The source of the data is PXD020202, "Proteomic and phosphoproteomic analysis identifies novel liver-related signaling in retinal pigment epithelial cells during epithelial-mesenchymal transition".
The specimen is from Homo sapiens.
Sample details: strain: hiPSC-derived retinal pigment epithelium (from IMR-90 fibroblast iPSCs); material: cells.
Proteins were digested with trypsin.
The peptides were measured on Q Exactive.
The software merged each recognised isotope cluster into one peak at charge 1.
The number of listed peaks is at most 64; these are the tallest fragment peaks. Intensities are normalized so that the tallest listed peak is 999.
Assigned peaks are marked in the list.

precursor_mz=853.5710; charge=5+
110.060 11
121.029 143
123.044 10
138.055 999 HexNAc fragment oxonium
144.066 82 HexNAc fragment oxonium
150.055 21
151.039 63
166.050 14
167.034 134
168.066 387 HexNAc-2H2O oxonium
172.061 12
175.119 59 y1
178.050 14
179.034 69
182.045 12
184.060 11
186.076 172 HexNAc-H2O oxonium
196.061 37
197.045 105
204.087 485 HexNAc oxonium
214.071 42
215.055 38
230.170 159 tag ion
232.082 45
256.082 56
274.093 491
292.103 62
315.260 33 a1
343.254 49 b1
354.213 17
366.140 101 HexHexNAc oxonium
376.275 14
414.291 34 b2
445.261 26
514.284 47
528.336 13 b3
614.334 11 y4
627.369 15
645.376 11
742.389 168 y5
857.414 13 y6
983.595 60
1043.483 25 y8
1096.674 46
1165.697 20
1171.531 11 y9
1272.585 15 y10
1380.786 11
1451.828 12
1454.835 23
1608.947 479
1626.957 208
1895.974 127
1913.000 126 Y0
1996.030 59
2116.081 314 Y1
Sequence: [+229.1629]-LANLTQGEDQYYLR, glycosylated (about 2351 Da of glycan, composition uncertain), probable, 90%
Precursor neutral mass: 4262.819 Da